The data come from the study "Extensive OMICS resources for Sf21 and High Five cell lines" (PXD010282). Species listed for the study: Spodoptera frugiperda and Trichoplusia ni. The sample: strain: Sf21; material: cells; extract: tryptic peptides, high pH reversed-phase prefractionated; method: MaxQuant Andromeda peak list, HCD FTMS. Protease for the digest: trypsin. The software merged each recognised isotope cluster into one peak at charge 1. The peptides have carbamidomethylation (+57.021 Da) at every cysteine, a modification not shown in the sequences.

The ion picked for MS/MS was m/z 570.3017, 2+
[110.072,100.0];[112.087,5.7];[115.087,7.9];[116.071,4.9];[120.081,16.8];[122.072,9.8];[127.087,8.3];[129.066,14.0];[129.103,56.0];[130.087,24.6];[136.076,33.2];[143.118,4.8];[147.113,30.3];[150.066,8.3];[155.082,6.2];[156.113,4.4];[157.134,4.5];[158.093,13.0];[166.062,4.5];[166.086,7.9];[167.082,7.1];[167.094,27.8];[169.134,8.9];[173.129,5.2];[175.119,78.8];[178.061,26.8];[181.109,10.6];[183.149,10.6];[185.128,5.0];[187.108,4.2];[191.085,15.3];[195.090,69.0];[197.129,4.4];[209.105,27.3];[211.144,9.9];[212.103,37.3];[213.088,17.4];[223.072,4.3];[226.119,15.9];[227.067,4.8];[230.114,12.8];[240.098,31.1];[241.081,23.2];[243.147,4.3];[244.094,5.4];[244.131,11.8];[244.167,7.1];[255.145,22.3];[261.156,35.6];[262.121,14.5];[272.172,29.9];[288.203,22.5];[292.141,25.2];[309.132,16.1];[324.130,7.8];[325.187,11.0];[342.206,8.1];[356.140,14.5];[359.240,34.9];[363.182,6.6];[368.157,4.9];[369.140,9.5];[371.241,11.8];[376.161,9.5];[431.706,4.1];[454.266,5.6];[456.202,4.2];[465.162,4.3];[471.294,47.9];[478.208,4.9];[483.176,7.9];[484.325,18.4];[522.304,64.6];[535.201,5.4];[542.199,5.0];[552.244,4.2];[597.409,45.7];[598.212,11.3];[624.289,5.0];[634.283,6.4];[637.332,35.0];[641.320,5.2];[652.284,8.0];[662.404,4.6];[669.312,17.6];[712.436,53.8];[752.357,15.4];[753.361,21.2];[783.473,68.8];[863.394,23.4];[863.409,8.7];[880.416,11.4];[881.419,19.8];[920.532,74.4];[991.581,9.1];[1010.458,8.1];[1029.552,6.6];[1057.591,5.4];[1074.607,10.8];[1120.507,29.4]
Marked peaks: y1 +K 147.113, y2 +N 261.156, y4 +PL 471.294, b2 +GH 195.090, b3 +N 309.132, b4 +F 456.202, b6 +NV 669.312, y1-H2O 129.103, y1-NH3 130.087, y2-H2O 243.147, y2-NH3 244.131, y4-NH3 454.266, b6-NH3 652.284, a2 167.094, a6 641.320, internal PLN 325.187, internal NFN 376.161, immonium H 110.072, immonium F 120.081
Top candidate: GHNFNVPLNK
Chance of being right: 99%
Chemical formula: C51H78N16O14
Calculated monoisotopic mass: 1138.5883 Da
Bonds covered: 6 of 9
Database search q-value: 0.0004
Protein's organism: Spodoptera frugiperda
Observed mass: 1138.589 Da